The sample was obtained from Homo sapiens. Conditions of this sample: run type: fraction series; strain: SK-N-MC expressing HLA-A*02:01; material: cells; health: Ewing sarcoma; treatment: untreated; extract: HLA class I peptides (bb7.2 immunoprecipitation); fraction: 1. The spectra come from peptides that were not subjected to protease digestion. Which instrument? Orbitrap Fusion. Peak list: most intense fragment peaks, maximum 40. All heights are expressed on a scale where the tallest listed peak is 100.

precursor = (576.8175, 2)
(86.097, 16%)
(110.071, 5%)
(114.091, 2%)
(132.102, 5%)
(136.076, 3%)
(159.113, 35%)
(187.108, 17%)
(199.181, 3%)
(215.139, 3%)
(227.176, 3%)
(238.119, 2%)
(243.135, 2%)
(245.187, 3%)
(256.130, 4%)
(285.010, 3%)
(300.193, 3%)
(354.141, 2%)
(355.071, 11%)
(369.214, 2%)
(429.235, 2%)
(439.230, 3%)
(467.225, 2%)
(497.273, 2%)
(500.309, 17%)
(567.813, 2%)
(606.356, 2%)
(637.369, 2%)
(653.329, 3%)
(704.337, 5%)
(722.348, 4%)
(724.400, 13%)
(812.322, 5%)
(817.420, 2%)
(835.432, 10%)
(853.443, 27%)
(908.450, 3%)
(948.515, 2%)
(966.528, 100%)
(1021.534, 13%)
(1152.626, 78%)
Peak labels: 132.10 -> y1 +L, 245.19 -> y2 +L, 500.31 -> y5 +PGT, 637.37 -> y6 +H, 724.40 -> y7 +S, 853.44 -> y8 +E, 966.53 -> y9 +I, 187.11 -> b2 +SV, 300.19 -> b3 +I, 429.24 -> b4 +E, 653.33 -> b6 +SH, 908.45 -> b9 +PGT, 1021.53 -> b10 +L, 114.09 -> y1-H2O, 227.18 -> y2-H2O, 835.43 -> y8-H2O, 948.52 -> y9-H2O, 159.11 -> a2, 567.81 -> prec-H2O 2+, 1152.63 -> prec, 215.14 -> internal-TL, 238.12 -> internal-PGT-H2O, 243.14 -> internal-IE, 256.13 -> internal-PGT, 354.14 -> internal-ESH, 369.21 -> internal-PGTL, 467.23 -> internal-IESH, 86.10 -> imm(L/I), 110.07 -> imm(H)
Candidates:
* SVIESHPGTLL (confidence 99%)
PTMs: none | Precursor mass error: +1.6 ppm | Matched intensity: 90% | Bond coverage: 7 of 10 | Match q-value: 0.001 | Protein's organism: Homo sapiens | Precursor neutral mass: 1151.620 Da | Order not shown by the fragments: S1-V2, P7-T9